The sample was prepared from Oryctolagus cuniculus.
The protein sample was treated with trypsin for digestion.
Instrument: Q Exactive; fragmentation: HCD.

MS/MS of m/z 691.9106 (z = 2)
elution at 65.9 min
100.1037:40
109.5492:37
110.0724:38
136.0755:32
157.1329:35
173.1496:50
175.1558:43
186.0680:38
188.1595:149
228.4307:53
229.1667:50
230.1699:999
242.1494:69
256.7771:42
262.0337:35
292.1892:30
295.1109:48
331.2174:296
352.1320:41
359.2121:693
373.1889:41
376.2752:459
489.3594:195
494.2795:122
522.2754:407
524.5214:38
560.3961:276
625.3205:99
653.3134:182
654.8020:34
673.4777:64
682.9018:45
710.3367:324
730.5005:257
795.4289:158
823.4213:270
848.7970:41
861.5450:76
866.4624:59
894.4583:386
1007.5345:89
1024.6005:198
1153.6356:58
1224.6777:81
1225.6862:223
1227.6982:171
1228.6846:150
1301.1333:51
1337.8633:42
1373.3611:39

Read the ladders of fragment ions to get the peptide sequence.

A neutral mass of 1381.807 Da follows from the precursor at m/z 691.9106 with charge 2+.

y ions in order from the C-terminus, measured from water plus a proton (19.018):
y1 376.2752: +357.2574 = K(+229.16)
y2 489.3594: +113.0842 = L/I
y3 560.3961: +71.0367 = A
y4 673.4777: +113.0816 = L/I
y5 730.5005: +57.0228 = G
y6 861.5450: +131.0445 = M
y7 1024.6005: +163.0555 = Y
How far from the last y ion to MH+? 358.21 = E with the terminal +229.16

b-ion ladder, read starting at the N-terminus, from a single proton (1.007):
b1 359.2121: +358.2048 = E with the terminal +229.16
b2 522.2754: +163.0633 = Y
b3 653.3134: +131.0380 = M
b4 710.3367: +57.0233 = G
b5 823.4213: +113.0846 = L/I
b6 894.4583: +71.0370 = A
b7 1007.5345: +113.0762 = L/I
Mass difference, last b ion to MH+ minus H2O: 357.27 = K(+229.16)

So the match is (tmt)-EYMGLAIK(tmt), and its mass works out to 1381.805 Da. Telling L from I takes more than these masses.

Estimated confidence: 0.99
Peak labels: 136.0755 -> imm(Y), 230.1699 -> intact tag, 242.1494 -> GLA internal, 295.1109 -> YM internal, 331.2174 -> a1, 352.1320 -> YMG internal, 359.2121 -> b1, 373.1889 -> MGLA internal, 376.2752 -> y1, 489.3594 -> y2, 494.2795 -> a2, 522.2754 -> b2, 560.3961 -> y3, 625.3205 -> a3, 653.3134 -> b3, 673.4777 -> y4, 682.9018 -> precursor-H2O^2+, 710.3367 -> b4, 730.5005 -> y5, 795.4289 -> a5, 823.4213 -> b5, 861.5450 -> y6, 866.4624 -> a6, 894.4583 -> b6, 1007.5345 -> b7, 1024.6005 -> y7